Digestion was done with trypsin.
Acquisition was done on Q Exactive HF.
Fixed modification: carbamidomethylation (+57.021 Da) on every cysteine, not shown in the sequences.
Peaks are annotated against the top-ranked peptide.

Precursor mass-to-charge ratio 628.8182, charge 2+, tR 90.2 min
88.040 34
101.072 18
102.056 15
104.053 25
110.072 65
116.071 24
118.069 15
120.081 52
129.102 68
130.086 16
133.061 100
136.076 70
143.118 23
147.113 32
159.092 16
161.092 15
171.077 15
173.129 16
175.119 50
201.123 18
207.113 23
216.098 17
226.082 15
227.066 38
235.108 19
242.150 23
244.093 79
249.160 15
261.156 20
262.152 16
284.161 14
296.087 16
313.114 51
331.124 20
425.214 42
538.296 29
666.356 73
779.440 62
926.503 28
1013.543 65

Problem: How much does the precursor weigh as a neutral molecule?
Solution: 1255.622 Da, where the mass equals 2 times (m/z − 1.00728).

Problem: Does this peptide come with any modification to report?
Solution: None to report.

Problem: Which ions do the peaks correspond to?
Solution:
88.040  a1
101.072  imm. Q
120.081  imm. F
136.076  imm. Y
175.119  y1
207.113  internal SF-CO
216.098  a2
226.082  b2-H2O
227.066  b2-NH3
235.108  internal SF
242.150  internal IQ
244.093  b2
262.152  y2
313.114  b3-H2O
331.124  b3
425.214  y3
538.296  y4
666.356  y5
779.440  y6
926.503  y7
1013.543  y8

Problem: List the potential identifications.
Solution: DQSFIQIYSR, 0.99

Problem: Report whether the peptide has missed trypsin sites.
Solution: The peptide contains none.